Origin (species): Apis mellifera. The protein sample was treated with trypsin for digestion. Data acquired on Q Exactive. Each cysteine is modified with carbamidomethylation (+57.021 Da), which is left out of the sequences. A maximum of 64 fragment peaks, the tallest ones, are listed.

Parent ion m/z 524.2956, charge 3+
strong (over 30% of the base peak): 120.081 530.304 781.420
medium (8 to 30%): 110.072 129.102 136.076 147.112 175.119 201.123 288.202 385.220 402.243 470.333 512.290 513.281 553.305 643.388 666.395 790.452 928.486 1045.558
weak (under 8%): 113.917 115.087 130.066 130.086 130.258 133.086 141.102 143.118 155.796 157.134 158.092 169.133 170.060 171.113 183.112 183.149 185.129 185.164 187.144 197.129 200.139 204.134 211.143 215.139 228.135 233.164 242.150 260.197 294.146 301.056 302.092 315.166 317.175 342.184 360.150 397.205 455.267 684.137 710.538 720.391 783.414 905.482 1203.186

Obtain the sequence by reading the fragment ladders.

The 3+ precursor ion, m/z 524.2956, has neutral mass 1569.865 Da.

Reading the y ions from the C-terminus, with water plus a proton (19.018) as the start:
y1 175.119: +156.101 = R
y2 288.202: +113.083 = L/I
y3 402.243: +114.041 = N
y4 530.304: +128.061 = Q
y5 643.388: +113.084 = L/I
y6 790.452: +147.064 = F
y7 905.482: +115.030 = D
The whole peptide (MH+) lies 665.39 above the last y ion, matching a gap (residues unknown)

b series, N-terminal end first, starting from the mass of a proton (1.007):
b 385.220: +384.213 = a gap (residues unknown)
b 553.305: +168.085 = perhaps A + P (order unknown)
b 666.395: +113.090 = L/I
b 781.420: +115.025 = D
b 928.486: +147.066 = F

From these steps alone: {384.213}{168.085}LDFLQNLR. Mass does not tell L from I, so L stands for either.

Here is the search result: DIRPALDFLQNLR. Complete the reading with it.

- DIR: calculated 384.212, observed 384.213
- PA: calculated 168.090, observed 168.085
Total: 1569.863 Da calculated, 1569.865 Da from the precursor.

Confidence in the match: 99%
Peak annotations:
120.081,immonium F
157.134,int AL-CO
158.092,y1-NH3
175.119,y1
185.129,int AL
200.139,int NL-CO
201.123,a2
228.135,int NL
242.150,int LQ
288.202,y2
385.220,b3
397.205,int PALD
402.243,y3
512.290,b9-H2O^2
513.281,y4-NH3
530.304,y4
553.305,b5
643.388,y5
666.395,b6
781.420,b7
790.452,y6
905.482,y7
928.486,b8